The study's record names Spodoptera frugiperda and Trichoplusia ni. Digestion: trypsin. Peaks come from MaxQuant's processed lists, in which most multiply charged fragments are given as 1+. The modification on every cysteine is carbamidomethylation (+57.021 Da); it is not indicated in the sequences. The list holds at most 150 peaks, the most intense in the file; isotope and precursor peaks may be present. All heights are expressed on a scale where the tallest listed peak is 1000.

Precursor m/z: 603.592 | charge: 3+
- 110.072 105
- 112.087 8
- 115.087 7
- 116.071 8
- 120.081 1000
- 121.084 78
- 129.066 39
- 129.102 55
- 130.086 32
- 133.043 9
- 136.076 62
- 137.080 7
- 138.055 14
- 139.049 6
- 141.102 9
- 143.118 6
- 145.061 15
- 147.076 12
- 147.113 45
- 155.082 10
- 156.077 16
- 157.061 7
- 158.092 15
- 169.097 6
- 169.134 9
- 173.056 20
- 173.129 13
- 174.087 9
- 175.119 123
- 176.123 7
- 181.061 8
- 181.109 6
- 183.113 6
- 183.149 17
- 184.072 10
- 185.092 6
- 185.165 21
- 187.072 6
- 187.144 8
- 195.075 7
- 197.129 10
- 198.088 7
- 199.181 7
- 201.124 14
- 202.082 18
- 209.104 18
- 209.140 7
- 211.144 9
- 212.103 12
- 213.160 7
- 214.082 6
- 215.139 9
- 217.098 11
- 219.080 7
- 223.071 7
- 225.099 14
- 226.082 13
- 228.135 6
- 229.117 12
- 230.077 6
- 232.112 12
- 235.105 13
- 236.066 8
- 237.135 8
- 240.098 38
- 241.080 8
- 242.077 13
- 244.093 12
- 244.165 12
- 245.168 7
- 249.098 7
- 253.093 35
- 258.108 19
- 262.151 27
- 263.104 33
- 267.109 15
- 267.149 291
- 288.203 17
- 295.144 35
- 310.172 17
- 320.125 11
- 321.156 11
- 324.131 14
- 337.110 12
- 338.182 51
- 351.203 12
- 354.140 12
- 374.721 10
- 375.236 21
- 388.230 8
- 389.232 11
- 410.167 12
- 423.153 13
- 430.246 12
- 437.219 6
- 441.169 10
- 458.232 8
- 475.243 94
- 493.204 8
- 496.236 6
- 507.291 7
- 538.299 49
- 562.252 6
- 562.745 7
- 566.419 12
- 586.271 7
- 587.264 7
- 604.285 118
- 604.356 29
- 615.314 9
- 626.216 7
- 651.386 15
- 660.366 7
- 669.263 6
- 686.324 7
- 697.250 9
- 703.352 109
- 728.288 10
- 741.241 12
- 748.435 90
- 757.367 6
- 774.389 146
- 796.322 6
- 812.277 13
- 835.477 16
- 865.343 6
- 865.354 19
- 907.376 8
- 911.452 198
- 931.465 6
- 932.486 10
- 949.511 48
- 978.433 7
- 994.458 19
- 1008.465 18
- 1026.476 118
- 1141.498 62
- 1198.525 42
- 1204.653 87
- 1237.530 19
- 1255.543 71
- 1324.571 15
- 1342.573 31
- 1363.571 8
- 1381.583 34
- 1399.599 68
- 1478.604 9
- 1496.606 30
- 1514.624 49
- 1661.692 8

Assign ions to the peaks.
F immonium = 120.08; a2 = 267.15; y7 = 911.45; y6 = 774.39; y1 = 175.12; y8 = 1026.48; y5 = 703.35; H immonium = 110.07; y3 = 475.24; F immonium isotope = 121.08; y11 = 1255.54; y13 = 1399.60; y9 = 1141.50; Y immonium = 136.08; y2 = 338.18; y14 = 1514.62; y10 = 1198.53; DH internal = 253.09; b2 = 295.14; y13-H2O = 1381.58; FD internal = 263.10; y12 = 1342.57; y14-H2O = 1496.61; DG internal = 173.06; y11-H2O = 1237.53; y8-H2O = 1008.47; HA internal = 209.10; GSG internal = 202.08; y1-NH3 = 158.09; EH internal = 267.11; y12-H2O = 1324.57; GS internal = 145.06; DH-CO internal = 225.10; DHA internal = 324.13; VE-CO internal = 201.12; VE internal = 229.12; b3 = 410.17; FDG internal = 320.13; y2-NH3 = 321.16; GSG-H2O internal = 184.07; R-NH3 immonium = 112.09; y15 = 1661.69; y1 isotope = 176.12; EH-H2O internal = 249.10; y5-NH3 = 686.32; y4-H2O = 586.27; y9-NH3++ = 562.75; Y immonium isotope = 137.08; y9-H2O++ = 562.25; GGN(+0.98) internal = 230.08; y6-NH3 = 757.37; HA-CO internal = 181.11

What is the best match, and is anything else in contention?
FFDGSGGN(+0.98)DHAVEHYR
Estimated confidence: very high
Other candidates: none

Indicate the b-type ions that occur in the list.
b2 and b3.